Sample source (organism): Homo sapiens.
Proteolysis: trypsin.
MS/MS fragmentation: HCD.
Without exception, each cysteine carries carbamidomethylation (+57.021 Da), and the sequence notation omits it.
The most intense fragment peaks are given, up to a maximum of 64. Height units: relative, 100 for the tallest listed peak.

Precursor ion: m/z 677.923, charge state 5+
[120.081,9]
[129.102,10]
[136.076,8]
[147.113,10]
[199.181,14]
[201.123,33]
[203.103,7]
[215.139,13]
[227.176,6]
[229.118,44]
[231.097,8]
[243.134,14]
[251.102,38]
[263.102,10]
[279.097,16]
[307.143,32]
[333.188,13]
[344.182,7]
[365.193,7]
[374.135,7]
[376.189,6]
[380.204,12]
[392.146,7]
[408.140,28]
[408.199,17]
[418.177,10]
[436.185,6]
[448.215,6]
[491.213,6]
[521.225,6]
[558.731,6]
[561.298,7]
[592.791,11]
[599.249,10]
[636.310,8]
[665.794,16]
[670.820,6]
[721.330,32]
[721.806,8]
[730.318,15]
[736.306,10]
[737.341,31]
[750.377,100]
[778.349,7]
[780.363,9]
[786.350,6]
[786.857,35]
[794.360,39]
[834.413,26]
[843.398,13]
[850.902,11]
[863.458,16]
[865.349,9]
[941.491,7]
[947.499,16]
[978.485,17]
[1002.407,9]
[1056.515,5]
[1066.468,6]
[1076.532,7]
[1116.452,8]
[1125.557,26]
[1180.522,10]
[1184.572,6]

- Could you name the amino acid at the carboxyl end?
  It is lysine (K).

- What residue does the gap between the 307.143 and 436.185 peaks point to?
  The spacing comes out at 129.042. That corresponds to glutamate (E), residue mass 129.043.

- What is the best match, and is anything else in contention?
  (carb)-LNHPVTHVDQSSDNIIIETLNHEHYECK
Chance of being right: 0.99

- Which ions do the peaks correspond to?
  147.113 y1 | 307.143 y2 | 436.185 y3 | 599.249 y4 | 736.306 y5 | 865.349 y6 | 1002.407 y7 | 1116.452 y8 | 558.731 y8 2+ | 665.794 y10 2+ | 730.318 y11 2+ | 786.857 y12 2+ | 843.398 y13 2+ | 408.199 b3 | 941.491 b8 | 1056.515 b9 | 1184.572 b10 | 592.791 b10 2+ | 636.310 b11 2+ | 737.341 b13 2+ | 794.360 b14 2+ | 850.902 b15 2+ | 418.177 y3-H2O | 721.806 y11-NH3 2+ | 778.349 y12-NH3 2+ | 344.182 b6-H2O 2+ | 670.820 b12-H2O 2+ | 129.102 a1 | 380.204 a3 | 365.193 LNH internal | 136.076 imm(Y)